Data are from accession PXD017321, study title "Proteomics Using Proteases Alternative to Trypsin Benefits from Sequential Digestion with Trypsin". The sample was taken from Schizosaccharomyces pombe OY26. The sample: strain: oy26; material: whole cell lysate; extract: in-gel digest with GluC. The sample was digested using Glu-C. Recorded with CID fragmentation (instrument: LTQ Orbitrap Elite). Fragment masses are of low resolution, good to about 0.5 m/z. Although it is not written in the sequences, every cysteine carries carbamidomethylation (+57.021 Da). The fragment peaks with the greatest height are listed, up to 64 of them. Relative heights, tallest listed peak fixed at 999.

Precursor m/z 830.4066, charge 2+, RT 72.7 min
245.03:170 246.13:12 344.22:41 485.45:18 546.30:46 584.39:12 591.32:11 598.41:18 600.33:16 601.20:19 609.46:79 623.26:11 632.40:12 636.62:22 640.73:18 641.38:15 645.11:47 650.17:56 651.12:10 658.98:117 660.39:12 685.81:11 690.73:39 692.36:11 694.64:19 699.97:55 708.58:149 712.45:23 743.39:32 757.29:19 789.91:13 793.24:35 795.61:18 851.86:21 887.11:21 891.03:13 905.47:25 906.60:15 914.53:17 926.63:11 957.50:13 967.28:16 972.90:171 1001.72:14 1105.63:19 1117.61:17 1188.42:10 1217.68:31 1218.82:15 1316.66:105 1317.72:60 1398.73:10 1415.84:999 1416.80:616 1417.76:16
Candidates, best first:
* KAVADLNDSSTDVVPE | 99%
Mods: none
Precursor neutral mass: 1658.799 Da
Interpreted peaks: 245.03: y2, 344.22: y3, 712.45: b7, 1217.68: b12, 609.46: b12^2, 1316.66: b13, 658.98: b13^2, 1415.84: b14, 708.58: b14^2, 1218.82: b12+i, 1317.72: b13+i, 1416.80: b14+i